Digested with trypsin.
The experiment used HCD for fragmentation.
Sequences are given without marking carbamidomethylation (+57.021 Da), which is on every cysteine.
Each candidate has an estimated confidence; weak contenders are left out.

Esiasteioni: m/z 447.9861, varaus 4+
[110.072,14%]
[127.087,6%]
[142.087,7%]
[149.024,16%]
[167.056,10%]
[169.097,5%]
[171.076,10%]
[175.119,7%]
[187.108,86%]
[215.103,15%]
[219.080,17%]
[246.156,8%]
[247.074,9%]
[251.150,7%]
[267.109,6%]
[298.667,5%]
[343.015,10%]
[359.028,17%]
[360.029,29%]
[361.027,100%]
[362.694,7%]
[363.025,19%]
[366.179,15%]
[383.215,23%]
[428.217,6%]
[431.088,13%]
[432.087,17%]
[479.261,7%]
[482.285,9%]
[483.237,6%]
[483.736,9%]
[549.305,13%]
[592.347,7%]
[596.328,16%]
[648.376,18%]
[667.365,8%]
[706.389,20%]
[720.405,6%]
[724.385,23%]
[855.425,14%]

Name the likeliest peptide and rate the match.
DVVEHLLQMGANVHAR (firm, 99%)

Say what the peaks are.
110.07: imm. H | 175.12: y1 | 187.11: a2 | 215.10: b2 | 246.16: y2 | 298.67: y5²⁺ | 362.69: y7²⁺ | 366.18: int. VEH | 383.22: y3 | 428.22: y8²⁺ | 479.26: int. VEHL | 482.29: y4 | 483.74: y9-NH3²⁺ | 596.33: y5 | 667.37: y6 | 724.39: y7 | 855.43: y8